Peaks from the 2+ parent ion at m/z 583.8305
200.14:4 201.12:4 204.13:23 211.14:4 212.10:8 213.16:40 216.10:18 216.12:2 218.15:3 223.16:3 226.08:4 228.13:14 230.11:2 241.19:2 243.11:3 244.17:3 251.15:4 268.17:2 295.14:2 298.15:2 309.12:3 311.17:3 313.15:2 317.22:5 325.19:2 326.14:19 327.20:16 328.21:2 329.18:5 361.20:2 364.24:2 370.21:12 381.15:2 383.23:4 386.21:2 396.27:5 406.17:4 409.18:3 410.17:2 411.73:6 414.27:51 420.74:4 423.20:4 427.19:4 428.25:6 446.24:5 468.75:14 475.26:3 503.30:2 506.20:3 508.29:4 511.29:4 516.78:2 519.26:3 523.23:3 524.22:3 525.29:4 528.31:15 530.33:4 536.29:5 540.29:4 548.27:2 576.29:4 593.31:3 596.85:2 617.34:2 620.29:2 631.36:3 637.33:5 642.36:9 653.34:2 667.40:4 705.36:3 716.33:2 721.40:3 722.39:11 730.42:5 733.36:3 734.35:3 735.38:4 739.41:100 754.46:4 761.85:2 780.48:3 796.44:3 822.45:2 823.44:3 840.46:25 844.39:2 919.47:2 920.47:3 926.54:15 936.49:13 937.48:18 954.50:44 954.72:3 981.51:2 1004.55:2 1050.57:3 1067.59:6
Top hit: VLNTPNNPLGK
Posterior probability: 99%
Lower-ranked matches: none
Precursor error: +0.8 ppm
Intensity explained: 62%
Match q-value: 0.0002
Neutral mass: 1165.646 Da
Residues the ladder does not order: L9-K11
Peaks accounted for:
* 317.22 = y3+
* 414.27 = y4+
* 528.31 = y5+
* 642.36 = y6+
* 739.41 = y7+
* 370.21 = y7++
* 840.46 = y8+
* 420.74 = y8++
* 954.50 = y9+
* 1067.59 = y10+
* 213.16 = b2+
* 327.20 = b3+
* 428.25 = b4+
* 511.29 = y5-NH3+
* 722.39 = y7-NH3+
* 822.45 = y8-H2O+
* 823.44 = y8-NH3+
* 411.73 = y8-H2O++
* 936.49 = y9-H2O+
* 937.48 = y9-NH3+
* 468.75 = y9-H2O++
* 1050.57 = y10-NH3+
* 525.29 = y10-H2O++
* 735.38 = b7-H2O+
* 216.10 = int NT
* 295.14 = int NTP-H2O
* 311.17 = int LNT-H2O
* 313.15 = int NTP
* 325.19 = int NPL
* 329.18 = int LNT
* 423.20 = int PNNP

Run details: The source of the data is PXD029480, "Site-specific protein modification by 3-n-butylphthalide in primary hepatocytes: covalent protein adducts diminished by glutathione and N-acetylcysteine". The sample material stems from Rattus norvegicus. Peptides were generated by digestion with trypsin. MS instrument: Q Exactive HF-X.